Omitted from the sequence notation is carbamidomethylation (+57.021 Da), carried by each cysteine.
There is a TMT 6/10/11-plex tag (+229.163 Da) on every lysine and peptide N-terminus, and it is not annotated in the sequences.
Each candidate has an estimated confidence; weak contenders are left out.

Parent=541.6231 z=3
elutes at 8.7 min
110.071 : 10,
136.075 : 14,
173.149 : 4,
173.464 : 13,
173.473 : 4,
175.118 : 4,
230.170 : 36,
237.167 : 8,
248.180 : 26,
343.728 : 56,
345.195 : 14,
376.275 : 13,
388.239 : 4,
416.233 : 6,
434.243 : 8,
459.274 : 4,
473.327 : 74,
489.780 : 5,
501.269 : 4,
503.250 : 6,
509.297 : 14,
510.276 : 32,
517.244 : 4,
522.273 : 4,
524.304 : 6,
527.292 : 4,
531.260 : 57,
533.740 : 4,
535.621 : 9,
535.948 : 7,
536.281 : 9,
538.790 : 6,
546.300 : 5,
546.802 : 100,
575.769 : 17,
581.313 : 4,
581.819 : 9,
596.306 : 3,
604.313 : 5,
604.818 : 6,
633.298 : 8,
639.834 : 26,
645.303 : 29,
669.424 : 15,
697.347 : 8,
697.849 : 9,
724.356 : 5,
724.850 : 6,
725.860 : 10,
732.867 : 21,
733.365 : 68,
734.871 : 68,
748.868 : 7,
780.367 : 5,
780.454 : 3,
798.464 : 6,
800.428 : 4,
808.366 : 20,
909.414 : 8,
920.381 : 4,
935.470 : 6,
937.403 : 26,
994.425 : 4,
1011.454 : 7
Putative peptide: DAN[Deamidated]NYEGRPK, 99%
PTMs: deamidation on N3; Elemental formula: C64[13C]8H113N17[15N]2O23; Bond coverage: 9 of 9; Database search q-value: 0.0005; Source protein: RNA-binding protein rnp24-like protein (CTHT_0062810, G0SE82); Protein's organism: Chaetomium thermophilum; Measured neutral mass: 1621.847 Da; Residues whose order the peaks leave open: none
Peak labels: 546.802: y7(2+) | 473.327: y2 | 531.260: b3 | 343.728: y4(2+) | 230.170: tag ion | 645.303: b4 | 639.834: y9(2+) | 937.403: b6 | 808.366: b5 | 575.769: b8(2+) | 669.424: y4-NH3 | 345.195: b1 | 136.075: imm Y | 376.275: y1 | 535.621: precursor-H2O(3+) | 536.281: precursor-NH3(3+) iso1 | 237.167: y2(2+) | 909.414: a6 | 535.948: precursor-NH3(3+) | 604.818: y8(2+) iso1 | 416.233: b2 | 798.464: y5-NH3 | 780.367: a5 | 604.313: y8(2+) | 489.780: y6(2+) | 388.239: a2 | 920.381: b6-NH3 | 994.425: b7

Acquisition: Origin (species): Thermochaetoides thermophila. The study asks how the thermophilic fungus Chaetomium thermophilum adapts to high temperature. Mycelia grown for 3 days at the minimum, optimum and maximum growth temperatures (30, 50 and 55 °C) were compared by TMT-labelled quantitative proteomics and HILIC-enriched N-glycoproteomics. Conditions of this sample: strain: CGMCC 3.17990; material: mycelium; medium: CCM medium; time: 3 days growth; temperature: 30, 50 and 55 °C mixed in one TMT set; fraction: 4. Protease for the digest: trypsin. Mass spectrometer: Q Exactive Plus. Fragmentation method: HCD.